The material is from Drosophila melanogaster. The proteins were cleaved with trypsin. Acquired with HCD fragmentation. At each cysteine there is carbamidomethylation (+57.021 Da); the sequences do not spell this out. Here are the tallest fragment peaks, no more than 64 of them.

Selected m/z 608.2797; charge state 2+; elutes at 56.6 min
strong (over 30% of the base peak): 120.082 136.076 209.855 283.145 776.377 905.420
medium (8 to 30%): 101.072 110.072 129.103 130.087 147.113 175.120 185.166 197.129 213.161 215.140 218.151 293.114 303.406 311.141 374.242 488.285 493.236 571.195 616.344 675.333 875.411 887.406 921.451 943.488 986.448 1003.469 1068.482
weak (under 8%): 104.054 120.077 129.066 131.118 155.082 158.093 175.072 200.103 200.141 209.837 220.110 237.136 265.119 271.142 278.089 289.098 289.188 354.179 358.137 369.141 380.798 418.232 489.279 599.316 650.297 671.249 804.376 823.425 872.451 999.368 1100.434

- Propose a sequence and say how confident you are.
  1) FYECQNGVAK (confident)

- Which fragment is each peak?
  147.113 y1 | 218.151 y2 | 374.242 y4 | 488.285 y5 | 616.344 y6 | 776.377 y7 | 905.420 y8 | 1068.482 y9 | 311.141 b2 | 129.103 y1-H2O | 130.087 y1-NH3 | 200.141 y2-H2O | 599.316 y6-NH3 | 887.406 y8-H2O | 283.145 a2 | 265.119 internal YE-CO | 271.142 internal NGV | 289.098 internal CQ | 293.114 internal YE | 101.072 imm Q | 120.082 imm F | 136.076 imm Y

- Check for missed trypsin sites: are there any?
  No, none.

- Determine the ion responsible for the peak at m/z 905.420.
  Identity of m/z 905.420: y8 - the last 8 residues (ECQNGVAK), charge 1+.

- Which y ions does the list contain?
  y1, y2, y4, y5, y6, y7, y8 and y9.